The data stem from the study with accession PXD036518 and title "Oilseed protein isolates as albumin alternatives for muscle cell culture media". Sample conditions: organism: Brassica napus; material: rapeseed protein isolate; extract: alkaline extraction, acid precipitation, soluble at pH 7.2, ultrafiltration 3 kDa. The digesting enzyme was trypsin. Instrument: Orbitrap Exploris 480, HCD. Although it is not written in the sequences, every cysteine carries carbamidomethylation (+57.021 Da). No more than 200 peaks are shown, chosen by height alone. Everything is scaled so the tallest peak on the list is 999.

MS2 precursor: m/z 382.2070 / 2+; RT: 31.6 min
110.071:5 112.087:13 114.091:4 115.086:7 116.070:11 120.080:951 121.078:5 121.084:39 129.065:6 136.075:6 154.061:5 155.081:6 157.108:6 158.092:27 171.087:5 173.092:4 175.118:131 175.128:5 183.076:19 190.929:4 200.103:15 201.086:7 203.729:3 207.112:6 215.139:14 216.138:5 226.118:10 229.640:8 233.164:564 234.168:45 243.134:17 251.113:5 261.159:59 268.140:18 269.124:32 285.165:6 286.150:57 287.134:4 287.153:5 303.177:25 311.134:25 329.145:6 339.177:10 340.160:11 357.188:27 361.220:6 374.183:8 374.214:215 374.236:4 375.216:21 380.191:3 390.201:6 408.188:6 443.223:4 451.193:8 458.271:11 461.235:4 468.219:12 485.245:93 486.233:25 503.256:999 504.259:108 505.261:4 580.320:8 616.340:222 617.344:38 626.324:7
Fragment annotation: 503.256 -> y5+ | 120.080 -> immonium F | 233.164 -> a2+ | 616.340 -> y6+ | 374.214 -> y4+ | 175.118 -> y1+ | 504.259 -> y5+ isotope | 485.245 -> y5-H2O+ | 261.159 -> b2+ | 286.150 -> y3-NH3+ | 234.168 -> a2+ isotope | 121.084 -> immonium F isotope | 617.344 -> y6+ isotope | 357.188 -> y4-NH3+ | 158.092 -> y1-NH3+ | 486.233 -> y5-NH3+ | 303.177 -> y3+ | 375.216 -> y4+ isotope | 183.076 -> internal EA-H2O | 243.134 -> internal LE | 200.103 -> internal AAG | 215.139 -> internal LE-CO | 112.087 -> immonium R-NH3 | 201.086 -> internal EA | 129.065 -> internal AG | 390.201 -> b3+ | 285.165 -> y3-H2O+ | 157.108 -> y1-H2O+ | 329.145 -> internal EAAG | 287.153 -> y3-NH3+ isotope | 173.092 -> internal EA-CO | 505.261 -> y5+ 2nd isotope | 443.223 -> b4-H2O+ | 461.235 -> b4+
Proposed sequence: FLEAAGR
Match probability: 0.99
Mods: none
Calculated mass: 762.4024 Da
Intensity explained: 93%
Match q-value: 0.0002
Cleavage: one end was not made by the enzyme